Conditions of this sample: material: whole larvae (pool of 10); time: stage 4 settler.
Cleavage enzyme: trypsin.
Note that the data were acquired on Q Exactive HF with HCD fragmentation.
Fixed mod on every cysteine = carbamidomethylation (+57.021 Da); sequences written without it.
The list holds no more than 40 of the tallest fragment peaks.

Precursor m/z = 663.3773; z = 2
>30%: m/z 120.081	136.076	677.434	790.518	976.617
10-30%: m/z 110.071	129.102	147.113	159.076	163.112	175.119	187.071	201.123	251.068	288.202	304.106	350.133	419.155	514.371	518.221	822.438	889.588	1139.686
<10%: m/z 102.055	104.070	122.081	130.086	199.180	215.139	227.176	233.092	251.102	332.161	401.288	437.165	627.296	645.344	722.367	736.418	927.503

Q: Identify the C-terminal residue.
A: The residue is arginine (R).

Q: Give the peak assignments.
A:
ion	m/z
y1 +R	175.119
y2 +L	288.202
y3 +L	401.288
y4 +L	514.371
y5 +Y	677.434
y6 +I	790.518
y7 +V	889.588
y8 +S	976.617
y9 +Y	1139.686
b2 +DA	187.071
b3 +Y	350.133
b4 +S	437.165
b4-H2O	419.155
b5-H2O	518.221
a2	159.076
internal-LL-CO	199.180
internal-LL	227.176
internal-YS-H2O	233.092
internal-YS	251.102
imm(Y)	136.076

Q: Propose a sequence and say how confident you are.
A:
1. DAYSVIYLLLR (high, 99%)

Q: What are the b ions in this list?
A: b2, b3 and b4.

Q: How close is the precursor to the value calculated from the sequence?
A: We calculate m/z 663.3768, so the error is +0.7 ppm.

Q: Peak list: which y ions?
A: y1, y2, y3, y4, y5, y6, y7, y8 and y9.

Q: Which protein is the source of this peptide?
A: Bacterial surface antigen (D15) domain-containing protein (pdam_00011806, A0A3M6TAH1, Pocillopora damicornis), residues 42 to 52; it is shared, with other genes numbering 1.